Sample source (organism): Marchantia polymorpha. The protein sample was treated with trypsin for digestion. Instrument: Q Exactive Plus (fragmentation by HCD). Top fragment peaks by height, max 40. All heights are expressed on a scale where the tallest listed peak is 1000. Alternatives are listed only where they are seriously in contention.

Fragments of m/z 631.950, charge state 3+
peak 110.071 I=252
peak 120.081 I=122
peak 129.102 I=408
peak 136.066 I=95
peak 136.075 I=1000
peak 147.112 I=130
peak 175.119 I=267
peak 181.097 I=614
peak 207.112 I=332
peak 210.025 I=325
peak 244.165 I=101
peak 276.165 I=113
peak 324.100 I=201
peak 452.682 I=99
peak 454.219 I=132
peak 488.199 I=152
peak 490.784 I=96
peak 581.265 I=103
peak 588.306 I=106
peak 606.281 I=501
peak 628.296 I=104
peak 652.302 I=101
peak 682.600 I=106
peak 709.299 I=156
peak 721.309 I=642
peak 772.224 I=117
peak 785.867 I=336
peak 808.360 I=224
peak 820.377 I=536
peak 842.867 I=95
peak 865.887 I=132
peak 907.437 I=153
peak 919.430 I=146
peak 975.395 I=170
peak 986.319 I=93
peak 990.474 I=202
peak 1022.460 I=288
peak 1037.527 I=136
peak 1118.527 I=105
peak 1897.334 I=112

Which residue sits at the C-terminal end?
R (arginine).

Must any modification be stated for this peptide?
Yep: carbamidomethylation on C2 and deamidation on N11.

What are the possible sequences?
YC[+57.0215]SVEHQAVVN[+0.9840]SNETR (confidence 0.98)

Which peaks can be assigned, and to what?
imm. Y = 136.075, y6 = 721.309, y7 = 820.377, y5 = 606.281, y14++ = 785.867, y1 = 175.119, imm. H = 110.071, y9 = 990.474, b2 = 324.100, b8 = 975.395, b8++ = 488.199, y8 = 919.430, y15++ = 865.887, y2 = 276.165, y10 = 1118.527, y11++ = 628.296, b7++ = 452.682

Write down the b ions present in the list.
b2, b7 and b8.